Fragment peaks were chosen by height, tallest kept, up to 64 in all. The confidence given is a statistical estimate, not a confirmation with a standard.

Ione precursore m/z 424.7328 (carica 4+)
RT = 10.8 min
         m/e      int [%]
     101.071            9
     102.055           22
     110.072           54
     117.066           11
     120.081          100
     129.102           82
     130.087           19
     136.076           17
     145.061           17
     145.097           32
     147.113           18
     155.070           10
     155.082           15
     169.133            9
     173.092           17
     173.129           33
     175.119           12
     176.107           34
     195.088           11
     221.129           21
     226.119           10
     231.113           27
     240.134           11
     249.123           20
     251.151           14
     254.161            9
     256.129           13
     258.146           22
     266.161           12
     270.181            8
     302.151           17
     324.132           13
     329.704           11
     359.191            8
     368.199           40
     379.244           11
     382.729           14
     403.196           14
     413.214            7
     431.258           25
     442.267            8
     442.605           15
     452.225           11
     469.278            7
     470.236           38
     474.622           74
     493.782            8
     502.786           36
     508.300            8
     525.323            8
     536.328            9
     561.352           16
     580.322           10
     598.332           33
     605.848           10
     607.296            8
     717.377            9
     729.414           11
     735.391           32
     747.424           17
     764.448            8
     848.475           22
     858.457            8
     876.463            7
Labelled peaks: 147.113 [y1 +K] | 413.214 [y3 +HE] | 470.236 [y4 +G] | 598.332 [y5 +K] | 735.391 [y6 +H] | 368.199 [y6^2] | 848.475 [y7 +I] | 502.786 [y9^2 +GV] | 249.123 [b2 +FT] | 129.102 [y1-H2O] | 130.087 [y1-NH3] | 258.146 [y2-H2O] | 452.225 [y4-H2O] | 580.322 [y5-H2O] | 717.377 [y6-H2O] | 359.191 [y6-H2O^2] | 493.782 [y9-H2O^2] | 231.113 [b2-H2O] | 302.151 [b3-H2O] | 403.196 [b4-H2O] | 221.129 [a2] | 145.097 [TA-CO internal] | 155.082 [TA-H2O internal] | 173.092 [TA internal] | 195.088 [GH internal] | 251.151 [IH internal] | 266.161 [HK internal] | 270.181 [LGV internal] | 324.132 [GHE internal] | 379.244 [IHK internal] | 102.055 [immonium E] | 110.072 [immonium H] | 120.081 [immonium F]
Candidates, best first:
#1 FTATASLGVIHKGHEK, probability 0.90
Mass error: -4.9 ppm
Matched intensity: 64%
Backbone bonds with an ion: 8 of 15
From protein: 26S proteasome non-ATPase regulatory subunit 1 (PSMD1, Q99460)
Residues: 402-417
Taxon: Homo sapiens

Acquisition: This one is from Homo sapiens. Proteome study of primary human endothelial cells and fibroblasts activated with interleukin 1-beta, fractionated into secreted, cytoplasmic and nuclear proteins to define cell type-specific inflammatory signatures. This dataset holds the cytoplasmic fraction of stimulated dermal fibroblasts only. Recorded for this sample: material: primary fibroblasts; treatment: interleukin 1-beta; extract: cytoplasmic fraction; method: Q Exactive, data-dependent, label-free. Protease used: trypsin. Fragmentation was carried out by HCD.